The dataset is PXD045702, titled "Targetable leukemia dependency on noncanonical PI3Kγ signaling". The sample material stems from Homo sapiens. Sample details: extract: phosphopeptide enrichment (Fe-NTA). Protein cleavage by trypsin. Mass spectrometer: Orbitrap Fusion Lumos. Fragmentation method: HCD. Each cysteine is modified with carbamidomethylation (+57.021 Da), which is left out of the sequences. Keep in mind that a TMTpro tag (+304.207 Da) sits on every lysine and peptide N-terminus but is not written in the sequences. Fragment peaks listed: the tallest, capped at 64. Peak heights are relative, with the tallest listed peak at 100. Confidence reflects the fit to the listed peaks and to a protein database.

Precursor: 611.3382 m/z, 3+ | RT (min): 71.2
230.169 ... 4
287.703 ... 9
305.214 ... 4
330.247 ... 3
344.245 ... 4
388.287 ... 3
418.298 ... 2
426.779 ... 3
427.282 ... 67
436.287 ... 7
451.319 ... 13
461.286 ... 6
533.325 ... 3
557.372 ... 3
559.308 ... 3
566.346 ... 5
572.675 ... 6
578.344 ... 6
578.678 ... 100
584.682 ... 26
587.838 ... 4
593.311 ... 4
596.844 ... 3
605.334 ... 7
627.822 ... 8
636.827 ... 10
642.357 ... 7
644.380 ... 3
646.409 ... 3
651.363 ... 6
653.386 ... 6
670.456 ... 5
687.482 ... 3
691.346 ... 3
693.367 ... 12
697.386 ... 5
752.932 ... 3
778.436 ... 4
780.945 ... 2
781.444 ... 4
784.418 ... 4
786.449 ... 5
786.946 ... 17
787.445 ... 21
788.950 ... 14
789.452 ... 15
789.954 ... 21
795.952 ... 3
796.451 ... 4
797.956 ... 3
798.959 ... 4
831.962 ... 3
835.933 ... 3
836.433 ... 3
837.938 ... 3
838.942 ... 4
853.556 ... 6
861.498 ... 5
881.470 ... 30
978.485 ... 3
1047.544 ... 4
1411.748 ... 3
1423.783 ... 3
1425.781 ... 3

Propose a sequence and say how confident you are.
LRLPS(+79.97)PSMDK
Reliability: near certain, 99%

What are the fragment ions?
* 287.703 = b(2)^2+
* 305.214 = tag ion
* 344.245 = b(3)^2+
* 418.298 = b(1)
* 427.282 = b(5)-98^2+
* 451.319 = y(1)
* 557.372 = b(2)-17
* 559.308 = b(7)-18^2+
* 566.346 = y(2)
* 578.678 = precursor-98^3+
* 605.334 = precursor-18^3+
* 642.357 = b(9)-98^2+
* 670.456 = b(3)-17
* 687.482 = b(3)
* 691.346 = b(9)^2+
* 697.386 = y(3)
* 784.418 = y(4)
* 853.556 = b(5)-98
* 881.470 = y(5)
* 1047.544 = y(7)-98

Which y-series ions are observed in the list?
y1, y2, y3, y4 and y5.

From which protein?
E3 ubiquitin-protein ligase TRIM36 (TRIM36, Q9NQ86), residues 83 to 92.

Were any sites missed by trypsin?
The peptide has 1, after R2.

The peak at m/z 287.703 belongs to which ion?
Ion: b(2)^2+. m/z: 287.703. Corresponds to the first 2 residues (LR), charge 2+.